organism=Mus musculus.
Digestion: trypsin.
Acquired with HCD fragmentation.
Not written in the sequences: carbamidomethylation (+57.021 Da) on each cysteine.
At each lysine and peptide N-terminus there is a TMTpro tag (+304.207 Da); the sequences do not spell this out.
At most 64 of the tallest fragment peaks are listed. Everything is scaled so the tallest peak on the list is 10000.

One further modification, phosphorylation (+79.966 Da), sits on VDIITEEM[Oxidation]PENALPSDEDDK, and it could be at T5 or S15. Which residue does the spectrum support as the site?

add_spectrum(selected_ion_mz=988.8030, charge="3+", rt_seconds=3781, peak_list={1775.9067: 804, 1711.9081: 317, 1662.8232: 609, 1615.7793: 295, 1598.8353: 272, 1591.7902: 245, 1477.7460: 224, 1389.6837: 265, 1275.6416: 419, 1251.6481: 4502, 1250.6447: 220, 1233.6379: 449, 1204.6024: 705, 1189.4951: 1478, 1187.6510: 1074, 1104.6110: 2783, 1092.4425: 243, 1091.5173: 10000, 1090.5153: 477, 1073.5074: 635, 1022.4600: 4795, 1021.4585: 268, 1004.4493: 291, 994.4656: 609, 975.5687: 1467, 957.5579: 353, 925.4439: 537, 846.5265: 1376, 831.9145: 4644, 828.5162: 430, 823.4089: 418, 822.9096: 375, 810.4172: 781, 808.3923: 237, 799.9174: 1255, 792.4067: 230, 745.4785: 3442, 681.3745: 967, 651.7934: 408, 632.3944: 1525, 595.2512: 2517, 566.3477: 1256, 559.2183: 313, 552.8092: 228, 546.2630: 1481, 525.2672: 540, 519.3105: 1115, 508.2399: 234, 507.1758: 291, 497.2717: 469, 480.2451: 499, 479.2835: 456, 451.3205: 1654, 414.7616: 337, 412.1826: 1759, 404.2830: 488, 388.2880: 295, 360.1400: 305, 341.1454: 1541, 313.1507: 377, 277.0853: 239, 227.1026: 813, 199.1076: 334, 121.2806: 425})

Assigned site S15: VDIITEEM[Oxidation]PENALPS[Phospho]DEDDK. Judged by y_7^2 at 595.2512, b_7 at 1104.6110 and b_8 at 1251.6481, the fit is to S15 and not to T5.

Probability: 99%
Assigned peaks: int PE-CO at 199.1076, int PE at 227.1026, int EM[Oxidation] at 277.0853, int PEN at 341.1454, int TEE at 360.1400, b_1 at 404.2830, int PENA at 412.1826, y_1 at 451.3205, int TEEM[Oxidation] at 507.1758, b_2 at 519.3105, int PENAL at 525.2672, y_7-H3PO4^2 at 546.2630, y_2 at 566.3477, y_7^2 at 595.2512, b_3 at 632.3944, y_8^2 at 651.7934, y_3 at 681.3745, b_4 at 745.4785, y_4-H2O at 792.4067, y_12-H3PO4^2 at 808.3923, y_4 at 810.4172, b_5-H2O at 828.5162, b_5 at 846.5265, y_5 at 925.4439, b_6-H2O at 957.5579, b_6 at 975.5687, y_6-H3PO4 at 994.4656, y_7-H3PO4 at 1091.5173, y_6 at 1092.4425, b_7 at 1104.6110, b_8-CH4SO at 1187.6510, y_7 at 1189.4951, y_8-H3PO4 at 1204.6024, b_8-H2O at 1233.6379, b_8 at 1251.6481, y_9-H3PO4 at 1275.6416, y_10-H3PO4 at 1389.6837, b_10 at 1477.7460, b_11 at 1591.7902, y_12-H3PO4 at 1615.7793, b_12 at 1662.8232, b_13-CH4SO at 1711.9081, b_13 at 1775.9067